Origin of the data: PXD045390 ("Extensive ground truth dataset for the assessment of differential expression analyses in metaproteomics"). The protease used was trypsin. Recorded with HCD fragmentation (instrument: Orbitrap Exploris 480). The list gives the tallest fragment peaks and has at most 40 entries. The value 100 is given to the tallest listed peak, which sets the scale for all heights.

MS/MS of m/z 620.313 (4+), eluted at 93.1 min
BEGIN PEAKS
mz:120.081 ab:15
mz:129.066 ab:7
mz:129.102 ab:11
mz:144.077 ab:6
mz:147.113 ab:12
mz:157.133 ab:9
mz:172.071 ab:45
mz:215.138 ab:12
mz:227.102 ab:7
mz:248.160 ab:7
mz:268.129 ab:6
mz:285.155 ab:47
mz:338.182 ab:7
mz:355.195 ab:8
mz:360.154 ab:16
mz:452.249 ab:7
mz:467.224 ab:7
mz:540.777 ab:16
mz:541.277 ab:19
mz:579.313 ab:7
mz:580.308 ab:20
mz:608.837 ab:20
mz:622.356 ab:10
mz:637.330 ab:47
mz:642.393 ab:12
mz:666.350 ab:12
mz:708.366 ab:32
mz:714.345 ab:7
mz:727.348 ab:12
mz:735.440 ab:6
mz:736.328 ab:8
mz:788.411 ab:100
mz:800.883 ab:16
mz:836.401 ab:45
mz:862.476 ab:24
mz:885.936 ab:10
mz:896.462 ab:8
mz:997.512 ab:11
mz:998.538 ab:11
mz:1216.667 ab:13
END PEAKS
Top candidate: TVHEIDSDSALREFAVAGGASAFK 90%
Matched intensity: 42%
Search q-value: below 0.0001
Explained peaks:
m/z 147.113: y1+
m/z 452.249: y4+
m/z 637.330: y7+
m/z 708.366: y8+
m/z 338.182: b3+
m/z 467.224: b4+
m/z 580.308: b5+
m/z 727.348: b13++
m/z 800.883: b14++
m/z 836.401: b15++
m/z 885.936: b16++
m/z 129.102: y1-H2O+
m/z 285.155: int(VAGG)
m/z 120.081: imm. F